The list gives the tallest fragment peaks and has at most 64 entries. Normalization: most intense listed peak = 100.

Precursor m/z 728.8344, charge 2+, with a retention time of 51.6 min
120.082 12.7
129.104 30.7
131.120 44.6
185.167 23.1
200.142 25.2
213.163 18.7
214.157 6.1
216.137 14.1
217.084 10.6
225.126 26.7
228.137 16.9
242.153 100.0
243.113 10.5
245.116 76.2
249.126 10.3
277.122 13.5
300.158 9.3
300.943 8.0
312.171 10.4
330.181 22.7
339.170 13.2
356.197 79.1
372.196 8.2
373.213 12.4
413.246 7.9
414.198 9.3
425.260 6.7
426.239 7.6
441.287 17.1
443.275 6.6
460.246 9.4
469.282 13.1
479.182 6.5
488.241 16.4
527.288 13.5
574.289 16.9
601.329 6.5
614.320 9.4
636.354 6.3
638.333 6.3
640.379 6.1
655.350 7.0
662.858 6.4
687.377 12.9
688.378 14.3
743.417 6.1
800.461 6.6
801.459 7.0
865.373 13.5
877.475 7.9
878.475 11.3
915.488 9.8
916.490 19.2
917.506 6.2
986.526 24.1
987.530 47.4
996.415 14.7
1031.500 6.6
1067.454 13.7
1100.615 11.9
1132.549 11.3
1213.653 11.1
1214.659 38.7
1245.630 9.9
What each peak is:
y7 865.373
y8 +M 996.415
y9 +A 1067.454
b2 +EF 277.122
b3-H2O 372.196
a2 249.126
immonium F 120.082
Plausible peptides: {"EFLAMTEEMAER": 0.90}
Modified residues: none
Elemental formula: C61H97N15O22S2
Matched intensity: 8%
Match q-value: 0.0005
Order not fixed by the main ion series: E1-F2, T6-R12

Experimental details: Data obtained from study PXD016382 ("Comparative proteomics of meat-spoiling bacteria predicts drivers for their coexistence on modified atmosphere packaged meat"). Conditions of this sample: material: bacterial cells; medium: meat simulation medium; time: exponential growth phase. The digest was prepared with trypsin. Note that the data were acquired on Q Exactive HF-X with HCD fragmentation.